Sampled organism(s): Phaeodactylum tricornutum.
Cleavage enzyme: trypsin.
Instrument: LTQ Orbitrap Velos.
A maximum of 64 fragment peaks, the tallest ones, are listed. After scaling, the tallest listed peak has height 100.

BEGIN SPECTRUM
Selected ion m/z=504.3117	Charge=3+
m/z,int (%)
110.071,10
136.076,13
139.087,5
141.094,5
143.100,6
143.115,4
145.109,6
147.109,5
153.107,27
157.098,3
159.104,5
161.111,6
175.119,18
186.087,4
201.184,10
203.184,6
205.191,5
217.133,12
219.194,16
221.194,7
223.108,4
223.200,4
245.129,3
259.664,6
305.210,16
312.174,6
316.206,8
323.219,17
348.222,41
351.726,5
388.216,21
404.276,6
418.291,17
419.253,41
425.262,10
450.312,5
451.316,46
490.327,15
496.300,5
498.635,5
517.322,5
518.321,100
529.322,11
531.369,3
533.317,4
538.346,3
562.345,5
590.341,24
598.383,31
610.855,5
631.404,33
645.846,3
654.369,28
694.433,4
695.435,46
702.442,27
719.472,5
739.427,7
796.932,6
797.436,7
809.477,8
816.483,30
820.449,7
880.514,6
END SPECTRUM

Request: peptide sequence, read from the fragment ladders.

The precursor appears at m/z 504.3117 with charge 3+; its neutral mass is 1509.913 Da.

y ions, from the C-terminus, starting at water plus a proton (19.018):
y1 451.316: +432.298 = K(+304.21)
y2 598.383: +147.067 = F
y3 695.435: +97.052 = P
y4 809.477: +114.042 = N
y5 880.514: +71.037 = A
MH+ minus the last y ion: 630.41 = a stretch of undetermined residues

With a proton (1.007) as the starting point, the b ladder from the N-terminus reads:
b1 419.253: +418.246 = N with the terminal +304.21
b2 518.321: +99.068 = V
b3 631.404: +113.083 = L/I
b4 702.442: +71.038 = A
b5 816.483: +114.041 = N
From the final b ion to the full peptide (MH+, water subtracted): 676.43 = a stretch of undetermined residues

Spectrum assigned to [+304.2054]-NVIANPFK[+304.2054] (calc. 1509.913 Da). The steps do not tell L from I, so the letters chosen there are not shown by the ladders.

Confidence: 99%
Fragment assignments:
ion	m/z
y1	451.32
y2	598.38
y3	695.44
y3++	348.22
y4	809.48
y5	880.51
b1	419.25
b2	518.32
b3	631.40
b4	702.44
b5	816.48
a2	490.33
precursor-NH3+++	498.64
internal AN	186.09
internal PF-CO	217.13
internal PF	245.13
cleaved tag	305.21